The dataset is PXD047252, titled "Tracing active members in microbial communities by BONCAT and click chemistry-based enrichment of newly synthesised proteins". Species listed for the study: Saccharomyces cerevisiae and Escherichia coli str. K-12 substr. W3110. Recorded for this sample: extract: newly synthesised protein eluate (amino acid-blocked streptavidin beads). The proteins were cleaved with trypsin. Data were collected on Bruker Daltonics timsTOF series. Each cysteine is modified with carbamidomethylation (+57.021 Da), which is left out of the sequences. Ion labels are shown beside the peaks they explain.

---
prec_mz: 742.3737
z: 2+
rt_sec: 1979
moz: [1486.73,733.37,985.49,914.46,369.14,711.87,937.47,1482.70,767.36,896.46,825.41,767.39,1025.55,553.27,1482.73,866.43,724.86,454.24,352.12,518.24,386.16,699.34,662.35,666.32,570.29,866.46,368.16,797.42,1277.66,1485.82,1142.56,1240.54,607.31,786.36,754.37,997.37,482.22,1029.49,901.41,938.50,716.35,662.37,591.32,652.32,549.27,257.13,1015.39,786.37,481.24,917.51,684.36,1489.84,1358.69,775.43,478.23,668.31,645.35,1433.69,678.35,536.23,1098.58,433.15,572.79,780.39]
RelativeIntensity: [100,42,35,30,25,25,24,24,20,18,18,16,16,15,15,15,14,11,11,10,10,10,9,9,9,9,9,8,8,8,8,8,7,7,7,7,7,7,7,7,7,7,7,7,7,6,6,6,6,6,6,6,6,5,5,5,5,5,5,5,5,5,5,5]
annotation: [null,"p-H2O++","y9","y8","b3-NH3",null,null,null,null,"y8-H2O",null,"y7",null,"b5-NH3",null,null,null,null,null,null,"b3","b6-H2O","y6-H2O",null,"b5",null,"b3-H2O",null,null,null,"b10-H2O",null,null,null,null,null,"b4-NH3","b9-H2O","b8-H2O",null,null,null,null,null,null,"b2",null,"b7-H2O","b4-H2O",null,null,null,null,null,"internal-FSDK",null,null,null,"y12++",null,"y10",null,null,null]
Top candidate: QQEIAFSDKLYAA (confidence 0.99)
Modified residues: none
Molecular formula: C67H102N16O22
Monoisotopic mass: 1482.7355 Da
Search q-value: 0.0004
Protein: Lysine/arginine/ornithine-binding periplasmic protein (argT, P09551)
Species: Escherichia coli
Precursor neutral mass: 1482.733 Da
Termini: one end was not made by the enzyme
Order not fixed by the main ion series: S7-A13